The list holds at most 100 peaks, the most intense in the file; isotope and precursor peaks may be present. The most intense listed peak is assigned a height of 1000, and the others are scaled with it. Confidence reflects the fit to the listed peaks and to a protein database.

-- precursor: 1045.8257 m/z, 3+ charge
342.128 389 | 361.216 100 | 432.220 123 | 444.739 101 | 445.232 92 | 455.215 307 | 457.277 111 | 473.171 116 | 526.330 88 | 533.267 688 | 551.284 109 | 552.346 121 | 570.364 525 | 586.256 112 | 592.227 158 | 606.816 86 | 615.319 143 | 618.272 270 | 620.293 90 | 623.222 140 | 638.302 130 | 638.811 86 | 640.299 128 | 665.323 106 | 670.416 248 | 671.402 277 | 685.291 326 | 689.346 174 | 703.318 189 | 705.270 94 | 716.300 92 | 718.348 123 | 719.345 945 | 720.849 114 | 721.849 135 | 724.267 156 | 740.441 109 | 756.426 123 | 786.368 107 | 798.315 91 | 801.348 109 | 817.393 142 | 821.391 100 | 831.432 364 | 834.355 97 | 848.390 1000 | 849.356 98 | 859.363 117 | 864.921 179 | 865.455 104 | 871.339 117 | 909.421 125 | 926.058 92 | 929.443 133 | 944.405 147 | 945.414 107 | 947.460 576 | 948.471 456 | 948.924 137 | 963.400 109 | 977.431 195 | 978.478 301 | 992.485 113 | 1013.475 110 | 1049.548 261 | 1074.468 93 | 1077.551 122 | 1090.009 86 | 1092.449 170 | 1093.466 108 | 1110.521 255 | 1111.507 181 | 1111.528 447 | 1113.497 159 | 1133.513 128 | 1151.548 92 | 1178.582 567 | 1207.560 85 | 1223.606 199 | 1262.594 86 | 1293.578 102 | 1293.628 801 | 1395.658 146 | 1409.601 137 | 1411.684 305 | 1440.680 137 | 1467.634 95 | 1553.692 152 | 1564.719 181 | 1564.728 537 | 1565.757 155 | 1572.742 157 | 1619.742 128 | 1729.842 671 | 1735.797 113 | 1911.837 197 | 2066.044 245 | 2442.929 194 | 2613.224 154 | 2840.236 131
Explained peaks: 432.220 y4; 533.267 y5 +T; 719.345 y6 +W; 848.390 y7 +E; 947.460 y8 +V; 1110.521 y9 +Y; 1223.606 y10 +I; 1564.728 y13 +PED; 457.277 b4; 570.364 b5 +L; 671.402 b6 +T; 831.432 b7 +C(cam); 978.478 b8 +M(ox); 1077.551 b9 +V; 1178.582 b10 +T; 1293.628 b11 +D; 1440.680 b12 +F; 720.849 b12 2+; 786.368 b13 2+ +M; 1013.475 b17 2+; 929.443 y8-H2O; 552.346 b5-H2O; 638.302 b11-H2O 2+; 1553.692 b13-H2O; 1293.578 b21-NH3 2+; 1049.548 a9; 342.128 internal PED; 455.215 internal PEDI; 473.171 internal MPED; 948.471 y8 M+1
ID: KQVTLTC(cam)M(ox)VTDFMPEDIYVEWTNNGK
How sure: almost certain
Modified residues: carbamidomethylation on C7 and oxidation on M8
Formula: C137H211N33O45S3
Precursor mass error: +4.9 ppm
Intensity explained: 49%
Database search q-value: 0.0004
Precursor neutral mass: 3134.455 Da
Residues whose order the peaks leave open: K1-T4, P14-D16, N23-K26

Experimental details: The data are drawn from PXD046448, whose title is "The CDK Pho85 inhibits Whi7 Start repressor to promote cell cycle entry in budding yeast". Sampled organism(s): Saccharomyces cerevisiae. Anti-HA immunoprecipitation of Whi7-HA, SP3 cleanup, trypsin digestion, TiO2 phosphopeptide enrichment, Evosep One LC, timsTOF Flex ddaPASEF positive mode. Recorded for this sample: genotype: wild type. Digestion: trypsin.